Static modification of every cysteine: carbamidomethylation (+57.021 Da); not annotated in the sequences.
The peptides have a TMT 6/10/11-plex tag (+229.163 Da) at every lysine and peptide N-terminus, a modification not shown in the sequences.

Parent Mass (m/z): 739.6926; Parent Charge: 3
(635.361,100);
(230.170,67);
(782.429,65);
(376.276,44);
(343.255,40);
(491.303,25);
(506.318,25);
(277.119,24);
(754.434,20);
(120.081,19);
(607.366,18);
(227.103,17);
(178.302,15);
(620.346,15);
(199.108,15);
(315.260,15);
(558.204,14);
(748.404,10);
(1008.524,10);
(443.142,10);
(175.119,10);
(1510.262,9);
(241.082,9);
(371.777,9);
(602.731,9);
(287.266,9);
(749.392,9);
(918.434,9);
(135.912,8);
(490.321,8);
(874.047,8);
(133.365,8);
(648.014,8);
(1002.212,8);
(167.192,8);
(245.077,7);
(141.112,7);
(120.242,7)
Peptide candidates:
  IYEFPETDDEEEN[Deamidated]K (99%)
PTMs: deamidation on N13; Elemental formula: C92[13C]8H147N17[15N]2O37; Theoretical neutral mass: 2216.0414 Da; Bond coverage: 9 of 13; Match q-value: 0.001; Organism: Mus musculus
Assignments: 120.08 imm F, 199.11 internal PE-CO, 227.10 internal PE, 230.17 intact tag, 245.08 internal DE, 277.12 internal EF, 315.26 a1, 343.26 b1, 376.28 y1, 491.30 y2, 506.32 b2, 558.20 internal PETDD, 607.37 a3, 620.35 y3, 635.36 b3, 749.39 y4, 754.43 a4, 782.43 b4, 1008.52 b6

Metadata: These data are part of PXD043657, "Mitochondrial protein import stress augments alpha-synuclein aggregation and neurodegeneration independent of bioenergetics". Sample species: Mus musculus. Conditions of this sample: material: spinal cord, Triton X-100 insoluble fraction; extract: 0.5% Triton X-100 insoluble fraction. Protease for the digest: trypsin. The experiment used Orbitrap Fusion Lumos as its mass spectrometer.